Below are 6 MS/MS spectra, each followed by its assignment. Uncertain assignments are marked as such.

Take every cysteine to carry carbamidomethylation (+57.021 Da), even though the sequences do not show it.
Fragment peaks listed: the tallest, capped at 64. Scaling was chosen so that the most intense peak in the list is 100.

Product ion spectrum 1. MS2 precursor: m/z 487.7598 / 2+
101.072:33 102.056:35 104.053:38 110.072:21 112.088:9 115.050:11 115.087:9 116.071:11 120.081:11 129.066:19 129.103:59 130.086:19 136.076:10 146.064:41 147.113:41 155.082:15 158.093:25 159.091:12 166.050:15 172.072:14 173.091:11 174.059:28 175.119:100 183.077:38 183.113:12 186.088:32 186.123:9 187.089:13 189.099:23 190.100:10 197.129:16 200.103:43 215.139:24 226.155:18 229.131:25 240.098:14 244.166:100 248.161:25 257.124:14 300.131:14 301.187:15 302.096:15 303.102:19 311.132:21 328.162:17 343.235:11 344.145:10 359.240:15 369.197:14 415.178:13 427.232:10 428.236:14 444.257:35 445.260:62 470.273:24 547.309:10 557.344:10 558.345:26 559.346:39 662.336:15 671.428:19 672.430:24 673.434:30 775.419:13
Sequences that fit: {"AQIDDALTK": "probable"}
Fragment ions: y1 = 147.113; y2 = 248.161; y5 = 547.309; y6 = 662.336; y7 = 775.419; b2 = 200.103; y1-H2O = 129.103; y1-NH3 = 130.086; y3-H2O = 343.235; b2-NH3 = 183.077; immonium Q = 101.072

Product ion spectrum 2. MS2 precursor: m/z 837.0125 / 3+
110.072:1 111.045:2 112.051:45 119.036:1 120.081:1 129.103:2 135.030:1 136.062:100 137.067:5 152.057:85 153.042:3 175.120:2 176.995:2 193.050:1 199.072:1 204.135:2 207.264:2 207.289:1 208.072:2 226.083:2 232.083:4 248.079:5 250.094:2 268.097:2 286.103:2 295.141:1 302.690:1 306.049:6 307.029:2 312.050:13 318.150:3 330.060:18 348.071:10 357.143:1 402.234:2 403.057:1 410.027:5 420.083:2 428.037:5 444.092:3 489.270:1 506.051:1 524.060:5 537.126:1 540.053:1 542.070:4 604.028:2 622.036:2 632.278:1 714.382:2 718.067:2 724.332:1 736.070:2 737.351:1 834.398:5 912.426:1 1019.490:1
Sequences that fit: {"RES[Phospho]QHVNGEDEEGQPSTTASDR": "uncertain"}
Fragment ions: y1 = 175.120; y7 = 737.351; y8 = 834.398; y10 = 1019.490; b11-H3PO4++ = 632.278; immonium H = 110.072

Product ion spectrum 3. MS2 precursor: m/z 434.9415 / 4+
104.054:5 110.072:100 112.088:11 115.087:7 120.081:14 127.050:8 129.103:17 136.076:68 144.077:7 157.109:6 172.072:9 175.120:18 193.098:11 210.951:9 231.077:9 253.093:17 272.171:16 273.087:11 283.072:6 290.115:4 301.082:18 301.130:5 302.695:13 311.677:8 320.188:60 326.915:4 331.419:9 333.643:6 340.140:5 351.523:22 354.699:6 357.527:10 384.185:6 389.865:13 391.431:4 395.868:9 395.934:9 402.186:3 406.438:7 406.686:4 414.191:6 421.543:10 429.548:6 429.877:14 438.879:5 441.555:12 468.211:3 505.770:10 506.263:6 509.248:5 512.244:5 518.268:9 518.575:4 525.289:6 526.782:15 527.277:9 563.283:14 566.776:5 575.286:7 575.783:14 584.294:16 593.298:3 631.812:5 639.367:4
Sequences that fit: {"NGYHDGMRS[Phospho]PNRPR": "secure"}
Fragment ions: y1 = 175.120; y2 = 272.171; y5 = 639.367; y5++ = 320.188; y9+++ = 384.185; y11+++ = 468.211; b2 = 172.072; y1-H2O = 157.109; y4-NH3 = 525.289; y5-NH3++ = 311.677; y6-H3PO4++ = 354.699; y9-H3PO4++ = 526.782; y10-H3PO4++ = 584.294; a2 = 144.077; internal-HD = 253.093; internal-YH = 301.130; immonium M = 104.054; immonium H = 110.072; immonium R-NH3 = 112.088; immonium Y = 136.076

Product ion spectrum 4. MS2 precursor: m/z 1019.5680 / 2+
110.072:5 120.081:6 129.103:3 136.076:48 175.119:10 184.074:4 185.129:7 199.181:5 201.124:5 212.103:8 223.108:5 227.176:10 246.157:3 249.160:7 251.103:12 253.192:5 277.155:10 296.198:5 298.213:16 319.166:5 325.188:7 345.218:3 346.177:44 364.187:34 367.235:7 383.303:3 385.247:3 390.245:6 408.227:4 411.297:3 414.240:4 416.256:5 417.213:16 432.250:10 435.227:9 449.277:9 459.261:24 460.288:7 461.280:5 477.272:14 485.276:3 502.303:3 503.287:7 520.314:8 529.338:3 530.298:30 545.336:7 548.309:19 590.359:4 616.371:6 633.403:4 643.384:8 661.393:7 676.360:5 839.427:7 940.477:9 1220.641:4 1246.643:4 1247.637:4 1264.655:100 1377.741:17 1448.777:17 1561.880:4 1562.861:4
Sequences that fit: {"LSYLLALPNLTYSEITAR": "secure"}
Fragment ions: y1 = 175.119; y2 = 246.157; y4 = 460.288; y6 = 676.360; y7 = 839.427; y8 = 940.477; y11 = 1264.655; y12 = 1377.741; y13 = 1448.777; b2 = 201.124; b3 = 364.187; b4 = 477.272; b5 = 590.359; b6 = 661.393; y11-H2O = 1246.643; y11-NH3 = 1247.637; b3-H2O = 346.177; b4-H2O = 459.261; b6-H2O = 643.384; a4 = 449.277; internal-LA = 185.129; internal-LL-CO = 199.181; internal-PN = 212.103; internal-SY-CO = 223.108; internal-LL = 227.176; internal-YL-CO = 249.160; internal-SY = 251.103; internal-YL = 277.155; internal-LLA = 298.213; internal-LPN = 325.188; internal-LLAL = 411.297; internal-YLLA = 461.280; immonium Y = 136.076

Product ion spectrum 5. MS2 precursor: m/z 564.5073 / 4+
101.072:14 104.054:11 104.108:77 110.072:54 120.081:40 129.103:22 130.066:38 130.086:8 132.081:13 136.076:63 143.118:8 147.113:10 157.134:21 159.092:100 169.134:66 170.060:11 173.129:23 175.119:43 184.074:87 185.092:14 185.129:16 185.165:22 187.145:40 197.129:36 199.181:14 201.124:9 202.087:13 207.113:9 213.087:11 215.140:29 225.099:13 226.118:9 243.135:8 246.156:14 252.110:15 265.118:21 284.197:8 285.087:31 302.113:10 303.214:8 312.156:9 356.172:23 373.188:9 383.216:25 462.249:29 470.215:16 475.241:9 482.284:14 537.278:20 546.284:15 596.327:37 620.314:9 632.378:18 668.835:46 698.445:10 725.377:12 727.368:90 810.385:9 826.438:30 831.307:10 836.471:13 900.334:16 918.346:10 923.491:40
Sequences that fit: {"AFHNMDDSLWDPVMNVHAR": "secure"}
Fragment ions: y1 = 175.119; y2 = 246.156; y3 = 383.216; y4 = 482.284; y5 = 596.327; y6 = 727.368; y7 = 826.438; y8 = 923.491; y8++ = 462.249; b3 = 356.172; b4 = 470.215; b7 = 831.307; b8 = 918.346; b8-H2O = 900.334; internal-DPV = 312.156; immonium M = 104.054; immonium H = 110.072; immonium F = 120.081; immonium W = 159.092

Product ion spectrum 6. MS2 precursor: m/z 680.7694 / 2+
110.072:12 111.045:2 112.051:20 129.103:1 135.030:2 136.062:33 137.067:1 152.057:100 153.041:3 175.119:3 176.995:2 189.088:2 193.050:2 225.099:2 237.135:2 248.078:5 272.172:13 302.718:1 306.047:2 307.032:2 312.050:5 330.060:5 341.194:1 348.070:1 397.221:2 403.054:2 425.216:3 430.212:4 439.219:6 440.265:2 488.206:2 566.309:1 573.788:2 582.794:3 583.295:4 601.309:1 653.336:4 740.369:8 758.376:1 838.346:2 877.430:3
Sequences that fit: {"TSVHS[Phospho]SGSVS[Phospho]PR": "uncertain", "TSVHSS[Phospho]GSVS[Phospho]PR": "outside chance", "TSVHSSGS[Phospho]VS[Phospho]PR": "outside chance"}
Too few site-determining ions to place the modification firmly.
Fragment ions for the first candidate: y1 = 175.119; y2 = 272.172; b2 = 189.088; b4 = 425.216; y3-H3PO4 = 341.194; y4-H3PO4 = 440.265; y8-H3PO4 = 838.346; y9-H3PO4++ = 488.206; a4 = 397.221; immonium H = 110.072

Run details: The sample material stems from Neurospora crassa. The peptides come from proteins digested with trypsin. Spectra from Q Exactive.